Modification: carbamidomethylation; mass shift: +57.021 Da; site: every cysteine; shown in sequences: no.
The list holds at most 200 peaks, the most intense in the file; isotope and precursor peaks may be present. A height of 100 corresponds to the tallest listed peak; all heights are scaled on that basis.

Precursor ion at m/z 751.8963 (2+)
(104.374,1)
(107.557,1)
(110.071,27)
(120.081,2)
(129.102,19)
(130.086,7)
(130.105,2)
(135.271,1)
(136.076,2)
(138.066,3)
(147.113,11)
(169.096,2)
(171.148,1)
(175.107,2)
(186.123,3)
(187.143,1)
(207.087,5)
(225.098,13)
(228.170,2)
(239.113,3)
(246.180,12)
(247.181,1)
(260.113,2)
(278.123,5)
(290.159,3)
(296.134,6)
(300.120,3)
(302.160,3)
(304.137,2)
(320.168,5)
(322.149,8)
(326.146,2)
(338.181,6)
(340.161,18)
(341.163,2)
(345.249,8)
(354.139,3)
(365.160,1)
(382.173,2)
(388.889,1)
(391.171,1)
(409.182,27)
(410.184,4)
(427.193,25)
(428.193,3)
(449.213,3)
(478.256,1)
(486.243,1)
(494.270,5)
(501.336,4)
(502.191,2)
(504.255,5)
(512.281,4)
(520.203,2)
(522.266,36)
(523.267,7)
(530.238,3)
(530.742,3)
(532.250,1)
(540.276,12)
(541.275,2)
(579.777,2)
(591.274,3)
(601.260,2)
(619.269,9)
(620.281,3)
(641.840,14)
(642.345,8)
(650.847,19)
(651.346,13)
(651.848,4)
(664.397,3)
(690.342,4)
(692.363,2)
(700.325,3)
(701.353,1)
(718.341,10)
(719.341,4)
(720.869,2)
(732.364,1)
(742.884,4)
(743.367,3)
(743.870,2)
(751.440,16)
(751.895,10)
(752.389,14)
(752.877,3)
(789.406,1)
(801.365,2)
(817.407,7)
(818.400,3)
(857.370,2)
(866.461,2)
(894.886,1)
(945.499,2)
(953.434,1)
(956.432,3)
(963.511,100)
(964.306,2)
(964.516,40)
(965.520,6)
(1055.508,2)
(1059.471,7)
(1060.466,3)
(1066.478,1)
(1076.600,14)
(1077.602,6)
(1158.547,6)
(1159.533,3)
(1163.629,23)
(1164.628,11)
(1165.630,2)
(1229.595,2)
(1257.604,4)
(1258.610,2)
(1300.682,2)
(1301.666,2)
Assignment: TTHSIPDSYGVVVK (firm, 99%)
PTMs: none
Calculated mass: 1501.7777 Da
Precursor mass error: +0.3 ppm
Share of listed intensity explained: 78%
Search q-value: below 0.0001
Source protein: Ribonuclease J (rnj, A0ABM5LVU7)
Order not fixed by the main ion series: D7-S8
Matched peaks:
- 147.11: y1+
- 246.18: y2+
- 345.25: y3+
- 501.34: y5+
- 664.40: y6+
- 866.46: y8+
- 963.51: y9+
- 1076.60: y10+
- 1163.63: y11+
- 1300.68: y12+
- 650.85: y12++
- 340.16: b3+
- 427.19: b4+
- 540.28: b5+
- 1059.47: b10+
- 530.24: b10++
- 1158.55: b11+
- 579.78: b11++
- 1257.60: b12+
- 129.10: y1-H2O+
- 130.09: y1-NH3+
- 228.17: y2-H2O+
- 945.50: y9-H2O+
- 641.84: y12-H2O++
- 692.36: y13-H2O++
- 322.15: b3-H2O+
- 409.18: b4-H2O+
- 522.27: b5-H2O+
- 175.11: a2+
- 512.28: a5+
- 742.88: precursor-H2O++
- 751.90: precursor++
- 207.09: int(HS-H2O)
- 225.10: int(HS)
- 239.11: int(TH)
- 300.12: int(PDS)
- 326.15: int(THS)
- 338.18: int(HSI)
- 520.20: int(PDSYG)
- 619.27: int(PDSYGV)
- 110.07: H immonium
- 136.08: Y immonium
- 130.11: y1-H2O+ M+1
- 247.18: y2+ M+1
- 341.16: b3+ M+1
- 410.18: b4-H2O+ M+1
- 428.19: b4+ M+1
- 523.27: b5-H2O+ M+1
- 530.74: b10++ M+1
- 541.28: b5+ M+1
- 642.35: y12-H2O++ M+1
- 651.35: y12++ M+1
- 651.85: y12++ M+2
- 964.52: y9+ M+1
- 965.52: y9+ M+2
- 1060.47: b10+ M+1
- 1077.60: y10+ M+1
- 1164.63: y11+ M+1
- 1165.63: y11+ M+2
- 1258.61: b12+ M+1

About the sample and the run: organism=Bacillus atrophaeus ATCC 9372. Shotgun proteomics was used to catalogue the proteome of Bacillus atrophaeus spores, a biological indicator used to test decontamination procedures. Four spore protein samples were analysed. Experimental condition: strain: ATCC 9372; material: spores; extract: SDS-PAGE single band, trypsin digest. The peptides result from digestion with trypsin. For these measurements the instrument was Q Exactive HF.